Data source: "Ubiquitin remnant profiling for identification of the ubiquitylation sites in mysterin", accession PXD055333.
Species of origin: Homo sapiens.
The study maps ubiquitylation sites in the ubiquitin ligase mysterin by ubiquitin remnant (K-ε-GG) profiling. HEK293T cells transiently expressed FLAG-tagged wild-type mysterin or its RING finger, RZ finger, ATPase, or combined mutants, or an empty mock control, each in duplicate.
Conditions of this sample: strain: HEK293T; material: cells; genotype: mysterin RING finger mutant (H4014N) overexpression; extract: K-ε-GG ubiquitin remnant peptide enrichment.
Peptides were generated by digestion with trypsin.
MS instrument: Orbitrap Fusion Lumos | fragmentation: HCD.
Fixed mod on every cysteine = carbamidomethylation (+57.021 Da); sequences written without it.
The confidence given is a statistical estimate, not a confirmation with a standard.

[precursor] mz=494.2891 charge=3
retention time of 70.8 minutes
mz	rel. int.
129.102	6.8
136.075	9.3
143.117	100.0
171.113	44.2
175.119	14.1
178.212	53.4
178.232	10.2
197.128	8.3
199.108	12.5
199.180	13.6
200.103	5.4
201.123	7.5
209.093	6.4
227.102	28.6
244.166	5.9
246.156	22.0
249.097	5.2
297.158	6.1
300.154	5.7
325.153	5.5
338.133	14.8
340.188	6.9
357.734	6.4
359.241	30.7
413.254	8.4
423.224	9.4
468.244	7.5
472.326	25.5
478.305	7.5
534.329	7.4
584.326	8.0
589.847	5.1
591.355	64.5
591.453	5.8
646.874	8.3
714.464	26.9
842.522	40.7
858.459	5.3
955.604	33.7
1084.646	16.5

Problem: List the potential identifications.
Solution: GLEPEIQK(gg)LIAR
Certainty: 99%

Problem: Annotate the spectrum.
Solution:
- 143.12: a2
- 171.11: b2
- 175.12: y1
- 199.11: internal EP-28
- 209.09: internal EP-18
- 227.10: internal EP
- 246.16: y2
- 300.15: b3
- 340.19: internal LEP
- 357.73: y5^2
- 359.24: y3
- 413.25: y6-17^2
- 468.24: internal PEIQ
- 472.33: y4
- 478.31: y7^2
- 591.36: y9^2
- 646.87: y10-18^2
- 714.46: y5
- 842.52: y6
- 955.60: y7
- 1084.65: y8

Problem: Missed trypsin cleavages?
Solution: No missed sites.

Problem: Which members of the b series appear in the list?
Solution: b2 and b3.